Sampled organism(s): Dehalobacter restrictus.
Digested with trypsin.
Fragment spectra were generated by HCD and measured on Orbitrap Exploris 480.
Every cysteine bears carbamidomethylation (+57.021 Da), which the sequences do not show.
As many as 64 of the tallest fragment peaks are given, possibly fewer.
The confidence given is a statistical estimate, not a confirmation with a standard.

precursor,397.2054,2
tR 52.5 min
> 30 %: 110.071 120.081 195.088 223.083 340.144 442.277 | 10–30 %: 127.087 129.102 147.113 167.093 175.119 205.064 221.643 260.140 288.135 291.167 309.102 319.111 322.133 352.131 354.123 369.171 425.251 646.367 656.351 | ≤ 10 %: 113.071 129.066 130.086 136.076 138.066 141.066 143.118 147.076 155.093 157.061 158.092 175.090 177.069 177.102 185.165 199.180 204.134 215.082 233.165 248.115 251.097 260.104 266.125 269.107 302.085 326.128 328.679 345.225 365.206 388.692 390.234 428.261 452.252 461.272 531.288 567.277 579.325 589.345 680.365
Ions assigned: 175.119 (y1 +R), 345.225 (y3 +GL), 442.277 (y4 +P), 221.643 (y4^2), 589.345 (y5 +F), 646.367 (y6 +G), 205.064 (b2 +M(+15.99)G), 352.131 (b3 +F), 158.092 (y1-NH3), 425.251 (y4-NH3), 141.066 (b2-CH4SO), 288.135 (b3-CH4SO), 177.069 (a2), 365.206 (parent-CH4SO^2), 388.692 (parent-NH3^2), 120.081 (imm. F)
Candidate peptides:
1. M(+15.99)GFPGLR	high, 99%
Mods: oxidation on M1
Error: +1.3 ppm
Cleavages seen: 5 of 6
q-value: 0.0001
Protein: Phenylacetate-coenzyme A ligase (GQ588_11140, A0A857DII4)
Protein's organism: Dehalobacter restrictus
Neutral mass: 792.396 Da
Residues the ladder does not order: G5-L6